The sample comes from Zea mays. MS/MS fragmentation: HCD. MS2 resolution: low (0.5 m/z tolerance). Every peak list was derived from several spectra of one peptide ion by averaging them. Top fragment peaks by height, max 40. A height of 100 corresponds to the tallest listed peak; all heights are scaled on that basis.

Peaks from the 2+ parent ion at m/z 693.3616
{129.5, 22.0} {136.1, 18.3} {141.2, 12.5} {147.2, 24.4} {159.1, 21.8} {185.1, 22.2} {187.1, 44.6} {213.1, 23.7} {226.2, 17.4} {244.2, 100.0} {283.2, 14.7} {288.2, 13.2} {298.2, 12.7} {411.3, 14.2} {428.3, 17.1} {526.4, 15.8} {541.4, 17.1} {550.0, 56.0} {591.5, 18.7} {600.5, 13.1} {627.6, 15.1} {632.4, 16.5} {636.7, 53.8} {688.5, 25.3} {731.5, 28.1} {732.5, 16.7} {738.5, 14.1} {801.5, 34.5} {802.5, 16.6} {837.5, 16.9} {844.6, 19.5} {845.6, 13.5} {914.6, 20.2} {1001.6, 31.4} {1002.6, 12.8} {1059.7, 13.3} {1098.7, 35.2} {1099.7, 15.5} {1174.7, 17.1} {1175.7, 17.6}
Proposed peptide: GETPSLLDETVPK, probability 0.99
Mods: none
Chemical formula: C60H100N14O23
Fragment ions: {"244.2": "y2", "550.0": "y10^2+", "187.1": "b2", "1098.7": "y10", "801.5": "y7", "1001.6": "y9", "688.5": "y6", "147.2": "y1", "159.1": "a2", "914.6": "y8", "591.5": "y11-H2O^2+", "226.2": "y2-H2O", "802.5": "y7 M+1", "1099.7": "y10 M+1", "288.2": "b3", "600.5": "y11^2+", "1002.6": "y9 M+1"}